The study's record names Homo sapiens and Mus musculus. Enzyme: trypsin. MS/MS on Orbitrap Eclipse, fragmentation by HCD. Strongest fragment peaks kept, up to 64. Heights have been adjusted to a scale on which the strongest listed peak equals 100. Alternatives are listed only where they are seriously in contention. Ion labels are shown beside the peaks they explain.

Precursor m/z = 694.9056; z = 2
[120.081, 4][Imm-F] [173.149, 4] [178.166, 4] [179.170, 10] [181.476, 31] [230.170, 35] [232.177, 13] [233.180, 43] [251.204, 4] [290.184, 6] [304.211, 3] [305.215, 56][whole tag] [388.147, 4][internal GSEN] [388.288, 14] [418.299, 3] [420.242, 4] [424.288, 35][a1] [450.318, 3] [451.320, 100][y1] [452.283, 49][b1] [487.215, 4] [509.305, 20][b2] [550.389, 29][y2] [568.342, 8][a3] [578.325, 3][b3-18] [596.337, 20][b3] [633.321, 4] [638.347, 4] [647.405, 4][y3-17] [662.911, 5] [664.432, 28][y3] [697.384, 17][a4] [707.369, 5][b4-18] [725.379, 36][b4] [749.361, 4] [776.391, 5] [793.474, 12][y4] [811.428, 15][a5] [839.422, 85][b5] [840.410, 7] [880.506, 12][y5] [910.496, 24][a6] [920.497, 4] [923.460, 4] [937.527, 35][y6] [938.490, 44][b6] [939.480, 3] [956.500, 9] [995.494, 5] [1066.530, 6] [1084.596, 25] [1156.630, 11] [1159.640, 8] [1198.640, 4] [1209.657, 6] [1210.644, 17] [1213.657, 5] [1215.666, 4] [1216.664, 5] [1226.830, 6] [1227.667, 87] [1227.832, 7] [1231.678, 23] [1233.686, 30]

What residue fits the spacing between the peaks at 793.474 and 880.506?
The spacing comes out at 87.032. That corresponds to serine (S), residue mass 87.032.

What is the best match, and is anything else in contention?
1. (tmtpro)-FGSENVK(tmtpro)	almost certain, 99%